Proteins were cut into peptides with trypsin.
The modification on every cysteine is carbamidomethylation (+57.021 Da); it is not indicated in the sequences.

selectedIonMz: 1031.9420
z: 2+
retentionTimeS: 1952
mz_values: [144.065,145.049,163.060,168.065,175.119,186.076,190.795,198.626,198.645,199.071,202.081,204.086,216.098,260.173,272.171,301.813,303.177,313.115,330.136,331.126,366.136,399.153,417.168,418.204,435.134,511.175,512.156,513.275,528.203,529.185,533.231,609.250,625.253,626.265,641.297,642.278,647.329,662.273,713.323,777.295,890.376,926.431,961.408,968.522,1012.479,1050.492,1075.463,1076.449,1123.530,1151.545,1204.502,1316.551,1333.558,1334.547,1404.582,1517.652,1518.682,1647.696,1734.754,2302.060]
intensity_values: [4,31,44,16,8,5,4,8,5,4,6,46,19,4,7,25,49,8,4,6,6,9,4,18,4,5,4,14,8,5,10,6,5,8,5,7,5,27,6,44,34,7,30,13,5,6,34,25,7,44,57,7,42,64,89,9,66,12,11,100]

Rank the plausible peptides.
- TNNSELAEENAIDEDDGAR 99%

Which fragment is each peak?
- 175.119: y1
- 303.177: y3
- 418.204: y4
- 533.231: y5
- 662.273: y6
- 777.295: y7
- 890.376: y8
- 961.408: y9
- 1075.463: y10
- 1204.502: y11
- 1333.558: y12
- 1404.582: y13
- 1517.652: y14
- 216.098: b2
- 330.136: b3
- 417.168: b4
- 199.071: b2-NH3
- 313.115: b3-NH3
- 528.203: b5-H2O
- 529.185: b5-NH3
- 641.297: b6-H2O
- 642.278: b6-NH3
- 713.323: b7-NH3
- 202.081: internal NS
- 331.126: internal NSE

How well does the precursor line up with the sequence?
-1.4 ppm, based on a calculated m/z of 1031.9434.

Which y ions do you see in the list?
y1, y3, y4, y5, y6, y7, y8, y9, y10, y11, y12, y13 and y14.